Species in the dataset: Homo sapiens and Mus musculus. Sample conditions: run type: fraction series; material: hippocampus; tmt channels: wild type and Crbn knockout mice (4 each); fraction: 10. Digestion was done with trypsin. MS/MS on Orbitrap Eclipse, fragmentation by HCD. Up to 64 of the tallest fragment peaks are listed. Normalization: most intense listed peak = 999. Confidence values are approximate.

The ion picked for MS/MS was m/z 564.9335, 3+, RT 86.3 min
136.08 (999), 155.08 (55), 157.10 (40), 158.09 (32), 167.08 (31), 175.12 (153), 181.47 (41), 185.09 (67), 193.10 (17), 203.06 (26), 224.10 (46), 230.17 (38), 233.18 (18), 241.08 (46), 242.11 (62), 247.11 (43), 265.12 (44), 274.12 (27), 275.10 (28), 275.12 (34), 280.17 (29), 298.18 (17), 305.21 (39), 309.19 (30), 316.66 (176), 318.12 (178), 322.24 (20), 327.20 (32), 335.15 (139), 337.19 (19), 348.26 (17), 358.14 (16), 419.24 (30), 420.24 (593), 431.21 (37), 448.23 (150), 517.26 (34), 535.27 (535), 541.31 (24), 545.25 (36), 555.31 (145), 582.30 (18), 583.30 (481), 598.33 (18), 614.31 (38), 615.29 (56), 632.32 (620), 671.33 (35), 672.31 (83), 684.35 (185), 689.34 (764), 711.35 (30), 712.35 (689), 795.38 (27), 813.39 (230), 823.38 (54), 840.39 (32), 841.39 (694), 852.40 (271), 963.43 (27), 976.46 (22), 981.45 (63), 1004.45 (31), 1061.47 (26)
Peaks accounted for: y1 +R at 175.12, y2 +C(+57.02) at 335.15, y3 +I at 448.23, y4 +S at 535.27, y5 +P at 632.32, y5(2+) at 316.66, y6 +G at 689.34, y7 +Y at 852.40, y8 +E at 981.45, b1 +(+304.21)-D at 420.24, b2 +Y at 583.30, b3 +E at 712.35, b4 +E at 841.39, b5 +Y at 1004.45, b6 +G at 1061.47, y1-NH3 at 158.09, y2-NH3 at 318.12, y3-NH3 at 431.21, y4-H2O at 517.26, y5-H2O at 614.31, y5-NH3 at 615.29, y6-H2O at 671.33, y6-NH3 at 672.31, y8-H2O at 963.43, b4-H2O at 823.38, a2 at 555.31, a3 at 684.35, a4 at 813.39, a5 at 976.46, int(GP) at 155.08, int(PS-CO) at 157.10, int(PS-H2O) at 167.08, int(PS) at 185.09, int(GPS-H2O) at 224.10, int(GPS) at 242.11, int(IC(+57.02)) at 274.12, int(PSI-H2O) at 280.17, int(PSI) at 298.18, immonium Y at 136.08, whole tag at 305.21
Possible identities: {"(+304.21)-DYEEYGPSIC(+57.02)R": "almost certain"}
Mods: a TMTpro tag on the N-terminus and carbamidomethylation on C10 | Formula: C67[13C]7H110N16[15N]2O25S | Calculated mass: 1691.7786 Da | Mass error: +0.1 ppm | Explained intensity: 92% | Bonds covered: 10 of 10 | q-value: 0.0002 | Observed mass: 1691.779 Da | Residues whose order the peaks leave open: none